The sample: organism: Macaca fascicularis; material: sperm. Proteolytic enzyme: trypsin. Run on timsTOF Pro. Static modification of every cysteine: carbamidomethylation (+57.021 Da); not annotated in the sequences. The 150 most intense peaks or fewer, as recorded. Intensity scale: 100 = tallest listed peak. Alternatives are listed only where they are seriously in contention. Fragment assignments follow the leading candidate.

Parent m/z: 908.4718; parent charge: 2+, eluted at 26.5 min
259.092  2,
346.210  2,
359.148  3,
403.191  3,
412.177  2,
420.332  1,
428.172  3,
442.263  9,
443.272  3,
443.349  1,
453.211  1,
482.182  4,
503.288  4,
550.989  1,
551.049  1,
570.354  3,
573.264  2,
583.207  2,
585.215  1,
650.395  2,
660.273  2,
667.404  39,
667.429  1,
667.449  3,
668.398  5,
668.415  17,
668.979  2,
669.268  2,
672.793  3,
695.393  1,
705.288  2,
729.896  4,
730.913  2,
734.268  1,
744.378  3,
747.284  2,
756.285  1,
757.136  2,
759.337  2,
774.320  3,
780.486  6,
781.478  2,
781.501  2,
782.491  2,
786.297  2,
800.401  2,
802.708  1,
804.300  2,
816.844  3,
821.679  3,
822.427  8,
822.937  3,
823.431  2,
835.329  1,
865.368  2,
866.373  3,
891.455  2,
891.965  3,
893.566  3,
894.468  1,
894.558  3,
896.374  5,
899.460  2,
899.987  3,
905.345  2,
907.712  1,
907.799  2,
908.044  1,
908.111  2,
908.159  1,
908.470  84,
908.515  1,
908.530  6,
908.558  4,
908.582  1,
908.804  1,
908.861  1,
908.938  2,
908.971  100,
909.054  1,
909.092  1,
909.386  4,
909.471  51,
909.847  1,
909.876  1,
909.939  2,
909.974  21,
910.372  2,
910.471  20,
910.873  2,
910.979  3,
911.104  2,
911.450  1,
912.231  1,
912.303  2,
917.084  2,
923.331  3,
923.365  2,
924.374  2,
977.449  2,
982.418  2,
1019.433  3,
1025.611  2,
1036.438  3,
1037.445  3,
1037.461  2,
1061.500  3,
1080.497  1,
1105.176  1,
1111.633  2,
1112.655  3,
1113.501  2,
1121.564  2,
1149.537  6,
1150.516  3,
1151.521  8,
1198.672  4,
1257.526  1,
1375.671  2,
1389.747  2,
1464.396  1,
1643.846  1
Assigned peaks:
y4	442.263
y5 +K	570.354
y6 +P	667.404
y7 +I	780.486
y8 +L	893.566
y10 +SM	1111.633
y11 +S	1198.672
y16	1643.846
y16++	822.427
b4	359.148
b10	923.365
b11 +L	1036.438
b12 +I	1149.537
b5-H2O	412.177
b9-H2O	774.320
parent-H2O++	899.460
parent++	908.470
b10 isotope	924.374
b11 isotope	1037.445
Candidate: TAGEASTSSMLIPKPPTK (0.90)
Calculated monoisotopic mass: 1814.9448 Da
Intensity explained: 31%
Backbone bonds with an ion: 9 of 17
Residues whose order the peaks leave open: T1-A2, G3-E4, A5-T7, S9-M10, P15-K18